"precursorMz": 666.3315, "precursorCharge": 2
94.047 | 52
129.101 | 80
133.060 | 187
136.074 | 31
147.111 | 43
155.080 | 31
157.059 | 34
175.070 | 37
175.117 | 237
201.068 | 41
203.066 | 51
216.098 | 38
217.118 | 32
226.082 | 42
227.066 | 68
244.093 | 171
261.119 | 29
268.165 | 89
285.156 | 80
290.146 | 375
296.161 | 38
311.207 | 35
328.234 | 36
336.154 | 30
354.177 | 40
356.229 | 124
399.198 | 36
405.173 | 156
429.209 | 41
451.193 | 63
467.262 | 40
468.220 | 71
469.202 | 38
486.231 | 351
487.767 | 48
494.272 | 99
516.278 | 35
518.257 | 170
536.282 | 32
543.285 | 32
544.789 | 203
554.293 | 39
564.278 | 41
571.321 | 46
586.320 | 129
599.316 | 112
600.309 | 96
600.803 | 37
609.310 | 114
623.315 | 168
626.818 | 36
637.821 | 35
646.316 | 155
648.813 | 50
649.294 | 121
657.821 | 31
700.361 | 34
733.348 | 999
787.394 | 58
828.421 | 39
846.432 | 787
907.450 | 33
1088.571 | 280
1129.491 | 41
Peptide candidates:
* DQK[+114.0429]LSQLDDR, probability 0.99
Modifications: a diglycine remnant of ubiquitin on K3
Calculated monoisotopic mass: 1330.6477 Da
Mass error: +0.6 ppm
Intensity explained: 67%
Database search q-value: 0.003
Source protein: Synaptobrevin-1 (snb-1, O02495)
Protein's organism: Caenorhabditis elegans
Precursor neutral mass: 1330.648 Da
Peak annotations: 175.117 y1 | 290.146 y2 | 405.173 y3 | 518.257 y4 | 646.316 y5 | 733.348 y6 | 846.432 y7 | 1088.571 y8 | 544.789 y8^2+ | 244.093 b2 | 486.231 b3 | 599.316 b4 | 828.421 y7-H2O | 600.309 y9-NH3^2+ | 226.082 b2-H2O | 227.066 b2-NH3 | 468.220 b3-H2O | 469.202 b3-NH3 | 216.098 a2 | 571.321 a4 | 657.821 prec-NH3^2+ | 328.234 int K[+114.0429]L-CO | 356.229 int K[+114.0429]L

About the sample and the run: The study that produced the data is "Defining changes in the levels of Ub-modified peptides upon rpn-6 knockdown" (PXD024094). Sampled organism(s): Caenorhabditis elegans. The sample: material: whole worms; genotype: wild type; time: day 5 of adulthood; extract: diGly (K-ε-GG) peptide enrichment; treatment: vector RNAi (control). Proteolytic enzyme: trypsin. MS instrument: Q Exactive HF | fragmentation: HCD.